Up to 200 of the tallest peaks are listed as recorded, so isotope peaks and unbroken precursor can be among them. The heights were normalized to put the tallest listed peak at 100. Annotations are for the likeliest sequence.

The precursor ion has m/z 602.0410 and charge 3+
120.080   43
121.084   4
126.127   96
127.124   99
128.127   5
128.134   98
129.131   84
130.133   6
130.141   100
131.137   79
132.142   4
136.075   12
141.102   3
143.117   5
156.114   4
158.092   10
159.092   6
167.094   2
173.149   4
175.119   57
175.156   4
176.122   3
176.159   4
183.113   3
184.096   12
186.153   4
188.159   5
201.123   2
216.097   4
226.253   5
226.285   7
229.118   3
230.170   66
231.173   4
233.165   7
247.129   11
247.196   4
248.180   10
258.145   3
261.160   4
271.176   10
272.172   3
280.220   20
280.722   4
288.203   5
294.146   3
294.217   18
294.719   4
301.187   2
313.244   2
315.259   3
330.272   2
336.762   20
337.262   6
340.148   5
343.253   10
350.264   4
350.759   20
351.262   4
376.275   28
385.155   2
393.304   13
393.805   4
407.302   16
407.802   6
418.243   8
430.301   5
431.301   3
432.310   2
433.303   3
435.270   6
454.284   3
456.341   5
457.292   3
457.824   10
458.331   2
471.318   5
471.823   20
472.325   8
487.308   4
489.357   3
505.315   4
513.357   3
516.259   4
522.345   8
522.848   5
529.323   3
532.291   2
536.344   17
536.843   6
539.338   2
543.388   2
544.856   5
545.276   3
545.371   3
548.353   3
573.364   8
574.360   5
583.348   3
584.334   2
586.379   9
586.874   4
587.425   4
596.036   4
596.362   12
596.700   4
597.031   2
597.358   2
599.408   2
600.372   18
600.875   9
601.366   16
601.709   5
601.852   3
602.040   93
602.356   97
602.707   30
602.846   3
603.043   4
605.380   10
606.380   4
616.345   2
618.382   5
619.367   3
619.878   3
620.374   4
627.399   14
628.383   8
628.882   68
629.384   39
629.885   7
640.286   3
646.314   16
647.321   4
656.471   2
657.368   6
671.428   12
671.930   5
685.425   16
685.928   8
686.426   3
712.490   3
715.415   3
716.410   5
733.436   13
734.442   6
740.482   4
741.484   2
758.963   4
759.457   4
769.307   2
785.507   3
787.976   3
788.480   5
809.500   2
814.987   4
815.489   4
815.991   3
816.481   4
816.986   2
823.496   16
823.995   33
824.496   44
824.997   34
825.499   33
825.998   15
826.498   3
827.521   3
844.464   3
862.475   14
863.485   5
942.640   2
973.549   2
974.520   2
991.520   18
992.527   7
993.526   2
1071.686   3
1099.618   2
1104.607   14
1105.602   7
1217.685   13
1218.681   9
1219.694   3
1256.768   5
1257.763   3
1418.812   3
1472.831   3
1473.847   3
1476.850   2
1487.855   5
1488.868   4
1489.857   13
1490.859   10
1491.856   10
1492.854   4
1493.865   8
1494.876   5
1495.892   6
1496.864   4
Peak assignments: {"120.080": "imm. F", "121.084": "imm. F 13C", "126.127": "reporter ion", "127.124": "reporter ion", "128.127": "reporter ion", "128.134": "reporter ion", "129.131": "reporter ion", "130.133": "reporter ion", "130.141": "reporter ion", "131.137": "reporter ion", "132.142": "reporter ion 13C", "158.092": "y1-NH3", "175.119": "y1", "176.122": "y1 13C", "230.170": "cleaved tag", "231.173": "cleaved tag 13C", "233.165": "internal IF-CO", "261.160": "internal IF", "271.176": "y2-NH3", "288.203": "y2", "294.217": "b1²⁺", "294.719": "b1²⁺ 13C", "350.759": "b2²⁺", "351.262": "b2²⁺ 13C", "407.302": "b3²⁺", "407.802": "b3²⁺ 13C", "418.243": "y3-NH3", "435.270": "y3", "471.823": "b4²⁺", "472.325": "b4²⁺ 13C", "536.344": "b5²⁺", "536.843": "b5²⁺ 13C", "548.353": "y4", "587.425": "b1", "596.036": "prec-H2O³⁺", "596.362": "prec-NH3³⁺", "596.700": "prec-NH3³⁺ 13C", "597.031": "prec-NH3³⁺ 13C2", "600.372": "b6²⁺", "600.875": "b6²⁺ 13C", "602.040": "prec³⁺", "605.380": "y5", "606.380": "y5 13C", "619.878": "b7-H2O²⁺", "620.374": "b7-NH3²⁺", "628.882": "b7²⁺", "629.384": "b7²⁺ 13C", "629.885": "b7²⁺ 13C2", "685.425": "b8²⁺", "685.928": "b8²⁺ 13C", "686.426": "b8²⁺ 13C2", "716.410": "y6-NH3", "733.436": "y6", "734.442": "y6 13C", "758.963": "b9²⁺", "844.464": "y7-H2O", "862.475": "y7", "863.485": "y7 13C", "942.640": "b4", "991.520": "y8", "992.527": "y8 13C", "993.526": "y8 13C2", "1071.686": "b5", "1104.607": "y9", "1105.602": "y9 13C", "1217.685": "y10", "1218.681": "y10 13C", "1219.694": "y10 13C2", "1256.768": "b7", "1257.763": "b7 13C"}
Best candidate: [TMT6plex]-K[TMT6plex]LLEEQGIFLR
Reliability: 99%
Elemental formula: C78[13C]8H144N18[15N]2O21 | Precursor error: -0.7 ppm | Source protein: E3 ubiquitin-protein ligase UBR4 (UBR4, Q5T4S7) | Location: 3242-3252 | Protein's organism: Homo sapiens | Neutral mass: 1803.101 Da

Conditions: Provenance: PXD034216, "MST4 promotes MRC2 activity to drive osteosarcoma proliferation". The sample is from Homo sapiens. Sample details: strain: SaOS-2; material: osteosarcoma cells; tmt mix: MST4 overexpression and empty vector control, three replicates each. Digestion was done with trypsin. How were the spectra acquired? On Orbitrap Fusion, using HCD.